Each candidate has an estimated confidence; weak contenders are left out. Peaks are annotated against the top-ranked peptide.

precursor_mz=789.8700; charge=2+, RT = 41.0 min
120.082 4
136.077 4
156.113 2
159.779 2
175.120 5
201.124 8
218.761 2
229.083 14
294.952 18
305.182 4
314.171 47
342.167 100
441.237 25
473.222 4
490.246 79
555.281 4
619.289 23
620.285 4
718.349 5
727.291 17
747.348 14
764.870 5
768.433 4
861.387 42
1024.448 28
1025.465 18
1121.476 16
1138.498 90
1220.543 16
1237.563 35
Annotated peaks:
175.120: y1 +R
490.246: y4 +PMS
619.289: y5 +E
747.348: y6 +Q
861.387: y7 +N
1024.448: y8 +Y
1138.498: y9 +N
1237.563: y10 +V
229.083: b2 +(+42.01)-AD
342.167: b3 +I
441.237: b4 +V
555.281: b5 +N
718.349: b6 +Y
473.222: y4-NH3
1121.476: y9-NH3
1220.543: y10-NH3
314.171: a3
136.077: imm. Y
Putative IDs:
#1 (+42.01)-ADIVNYNQEPMSR - confident
Modified residues: acetylation on the N-terminus; Elemental formula: C66H103N19O24S; Calculated monoisotopic mass: 1577.7144 Da; Backbone bonds with an ion: 9 of 12; Organism: Homo sapiens; Observed mass: 1577.725 Da

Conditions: Derived from Homo sapiens. Enzyme used for proteolysis: trypsin. These are HCD spectra.